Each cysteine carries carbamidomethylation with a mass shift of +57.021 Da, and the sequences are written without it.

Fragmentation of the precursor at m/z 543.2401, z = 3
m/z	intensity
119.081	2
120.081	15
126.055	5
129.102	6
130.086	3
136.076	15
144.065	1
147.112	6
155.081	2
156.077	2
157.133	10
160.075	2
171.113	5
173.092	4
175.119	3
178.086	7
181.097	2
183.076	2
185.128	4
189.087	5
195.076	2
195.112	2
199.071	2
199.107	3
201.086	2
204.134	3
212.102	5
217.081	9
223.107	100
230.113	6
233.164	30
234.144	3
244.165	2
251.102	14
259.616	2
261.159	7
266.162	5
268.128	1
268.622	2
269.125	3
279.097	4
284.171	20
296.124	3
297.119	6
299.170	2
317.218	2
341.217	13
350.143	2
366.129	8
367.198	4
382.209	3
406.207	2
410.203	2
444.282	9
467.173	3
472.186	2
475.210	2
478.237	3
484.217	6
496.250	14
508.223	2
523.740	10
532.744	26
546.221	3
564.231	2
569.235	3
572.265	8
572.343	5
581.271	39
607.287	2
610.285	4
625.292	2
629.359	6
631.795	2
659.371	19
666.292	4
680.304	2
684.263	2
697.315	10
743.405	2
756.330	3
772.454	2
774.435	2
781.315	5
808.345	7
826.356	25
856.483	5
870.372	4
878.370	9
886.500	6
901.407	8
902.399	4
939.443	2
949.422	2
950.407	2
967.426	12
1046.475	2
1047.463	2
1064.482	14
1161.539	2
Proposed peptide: SYDTPPPNMEPDHK
Probability correct: 0.99
Chemical formula: C70H102N18O25S | Calculated monoisotopic mass: 1626.6984 Da | Matched intensity: 58% | Bonds covered: 11 of 13 | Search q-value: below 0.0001 | Protein match: Phosphoglycerate mutase (NEZAVI_LOCUS536, A0A9P0E643) | Residues: 142-155 | Organism: Nezara viridula | Neutral mass: 1626.698 Da
Peak labels: a2+ 223.11; y10++ 581.27; y9++ 532.74; y2+ 284.17; Y immonium 136.08; y4+ 496.25; y9+ 1064.48; b2+ 251.10; y8+ 967.43; y9-H2O++ 523.74; int. DT 217.08; b3+ 366.13; y10-H2O++ 572.27; y1-H2O+ 129.10; y8++ 484.22; y1+ 147.11; int. TP-CO 171.11; y2-H2O+ 266.16; int. PN 212.10; int. DT-CO 189.09; int. YD 279.10; y7+ 870.37; int. PPPNME 666.29; y6+ 756.33; b4+ 467.17; y4-H2O+ 478.24; int. PPNME 569.24; b5-H2O+ 546.22; int. TP 199.11; y1-NH3+ 130.09; int. PDH 350.14; y5+ 625.29; y5-H2O+ 607.29; y12-H2O++ 680.30; int. PP 195.11; y8-H2O++ 475.21; y9-NH3+ 1047.46; b5+ 564.23; int. PNMEPD 684.26; int. PPPN 406.21; int. DT-H2O 199.07; y9-H2O+ 1046.48; y8-NH3+ 950.41; int. PNME 472.19; y10+ 1161.54; int. TP-H2O 181.10; y8-H2O+ 949.42; y11++ 631.80
Looks chimeric with: FIESGGEYGK [z=2] - y2+ 204.13; b2+ 261.16; y3+ 367.20; y6+ 610.29; y7+ 697.32; y8+ 826.36; y9+ 939.44

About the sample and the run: Derived from Nezara viridula. Conditions of this sample: material: salivary glands; sex and stage: mature female; extract: soluble protein extract, trypsin digest. Proteins were digested with trypsin. MS/MS acquired on Q Exactive Plus.